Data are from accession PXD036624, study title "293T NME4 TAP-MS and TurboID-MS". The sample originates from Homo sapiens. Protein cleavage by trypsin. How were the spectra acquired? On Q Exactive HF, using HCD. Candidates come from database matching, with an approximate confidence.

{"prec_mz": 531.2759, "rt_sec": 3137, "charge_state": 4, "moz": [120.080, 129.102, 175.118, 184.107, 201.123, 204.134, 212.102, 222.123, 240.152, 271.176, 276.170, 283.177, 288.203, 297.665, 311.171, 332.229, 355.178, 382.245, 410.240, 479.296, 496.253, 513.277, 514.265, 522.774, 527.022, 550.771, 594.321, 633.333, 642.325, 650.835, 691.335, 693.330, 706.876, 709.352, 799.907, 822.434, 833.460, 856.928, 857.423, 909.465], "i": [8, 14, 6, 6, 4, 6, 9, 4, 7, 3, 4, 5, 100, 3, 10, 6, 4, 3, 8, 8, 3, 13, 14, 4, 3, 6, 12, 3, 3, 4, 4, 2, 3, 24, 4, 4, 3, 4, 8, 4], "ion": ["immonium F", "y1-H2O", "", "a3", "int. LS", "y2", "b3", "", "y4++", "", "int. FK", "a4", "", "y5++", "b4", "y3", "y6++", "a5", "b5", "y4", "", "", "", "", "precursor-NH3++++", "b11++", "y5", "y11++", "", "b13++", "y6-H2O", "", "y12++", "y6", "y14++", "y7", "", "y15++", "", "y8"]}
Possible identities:
  GT(-18.01)AVVNGEFKDLSLDDFKGK | strong, 85%
Mods: dehydration on T2; Chemical formula: C95H148N24O31; Monoisotopic mass: 2121.0742 Da; Organism: Homo sapiens; Precursor neutral mass: 2121.074 Da; Order not fixed by the main ion series: G1-A3, G7-E8, K10-D11, G19-K20